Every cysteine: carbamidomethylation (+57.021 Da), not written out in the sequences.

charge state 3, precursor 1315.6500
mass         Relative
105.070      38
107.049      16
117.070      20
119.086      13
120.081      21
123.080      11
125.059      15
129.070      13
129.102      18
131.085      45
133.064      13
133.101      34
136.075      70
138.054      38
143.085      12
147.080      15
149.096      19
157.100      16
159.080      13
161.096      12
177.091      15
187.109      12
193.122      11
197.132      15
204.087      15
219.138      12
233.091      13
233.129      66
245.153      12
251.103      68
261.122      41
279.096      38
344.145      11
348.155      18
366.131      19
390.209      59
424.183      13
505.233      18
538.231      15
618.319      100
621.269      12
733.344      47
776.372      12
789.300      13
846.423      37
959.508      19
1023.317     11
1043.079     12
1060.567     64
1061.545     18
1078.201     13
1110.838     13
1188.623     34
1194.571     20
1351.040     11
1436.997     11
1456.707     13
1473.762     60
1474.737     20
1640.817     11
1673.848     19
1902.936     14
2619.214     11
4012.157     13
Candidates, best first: {"N(deam)YSPYYNTIDDLKDQIVDLTVGNNKTLLDIDNTR": "90%"}
Chemical formula: C172H270N44O62; Error: -1.2 ppm; Bond coverage: 11 of 33; From protein: Keratin, type I cytoskeletal 9 (KRT9, P35527); Observed mass: 3943.928 Da; Order not shown by the fragments: N1-Y2, P4-Y6, N7-V21, G22-K25, N32-R34
Marked peaks:
m/z 136.075: immonium Y
m/z 251.103: a(2)
m/z 279.096: b(2)
m/z 344.145: int IDD
m/z 348.155: int YSP
m/z 366.131: b(3)
m/z 390.209: y(3)
m/z 424.183: int PYY
m/z 505.233: y(4)
m/z 538.231: int PYYN
m/z 618.319: y(5)
m/z 733.344: y(6)
m/z 789.300: b(6)
m/z 846.423: y(7)
m/z 959.508: y(8)
m/z 1060.567: y(9)
m/z 1473.762: y(13)

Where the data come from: Organism(s): Homo sapiens. Conditions of this sample: material: peripheral blood mononuclear cells; treatment: untreated control; extract: nuclear proteins; method: Q Exactive LC-MS/MS. Digestion protease: trypsin. These are HCD spectra.